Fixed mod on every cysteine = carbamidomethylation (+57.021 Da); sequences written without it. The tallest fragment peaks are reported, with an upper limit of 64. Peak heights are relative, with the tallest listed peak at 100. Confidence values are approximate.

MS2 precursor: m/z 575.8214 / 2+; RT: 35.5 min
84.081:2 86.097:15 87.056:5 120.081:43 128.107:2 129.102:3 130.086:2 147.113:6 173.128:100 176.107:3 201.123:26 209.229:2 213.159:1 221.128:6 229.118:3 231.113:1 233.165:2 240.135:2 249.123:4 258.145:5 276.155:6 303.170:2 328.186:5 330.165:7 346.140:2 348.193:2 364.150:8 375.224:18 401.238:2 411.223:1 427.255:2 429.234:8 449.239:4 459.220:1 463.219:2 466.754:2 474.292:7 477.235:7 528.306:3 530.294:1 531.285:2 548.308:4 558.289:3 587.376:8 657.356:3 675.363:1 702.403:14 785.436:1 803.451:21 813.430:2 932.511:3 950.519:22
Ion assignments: 147.113 is y1 | 276.155 is y2 | 375.224 is y3 | 474.292 is y4 | 587.376 is y5 | 702.403 is y6 | 803.451 is y7 | 950.519 is y8 | 201.123 is b2 | 348.193 is b3 | 449.239 is b4 | 129.102 is y1-H2O | 130.086 is y1-NH3 | 258.145 is y2-H2O | 785.436 is y7-H2O | 932.511 is y8-H2O | 466.754 is y8-H2O^2+ | 173.128 is a2 | 213.159 is int. LV | 221.128 is int. FT-CO | 229.118 is int. DL | 231.113 is int. FT-H2O | 249.123 is int. FT | 328.186 is int. DLV | 330.165 is int. TDL | 346.140 is int. FTD-H2O | 364.150 is int. FTD | 427.255 is int. DLVV | 429.234 is int. TDLV | 477.235 is int. LFTD | 84.081 is immonium K-NH3 | 86.097 is immonium L/I | 120.081 is immonium F
Call: SLFTDLVVEK
Match probability: 99%
Next best: none
Modified residues: none
Elemental formula: C53H87N11O17
Theoretical neutral mass: 1149.6281 Da
Matched intensity: 90%
Backbone bonds with an ion: 8 of 9
Stretches of unproven order: S1-L2

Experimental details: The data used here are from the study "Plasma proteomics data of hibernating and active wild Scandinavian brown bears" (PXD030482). organism=Ursus arctos arctos. Sample details: material: blood plasma (EDTA); extract: 50K MWCO filter permeate. Proteolytic enzyme: trypsin. MS2 spectra: HCD, acquired on Q Exactive HF.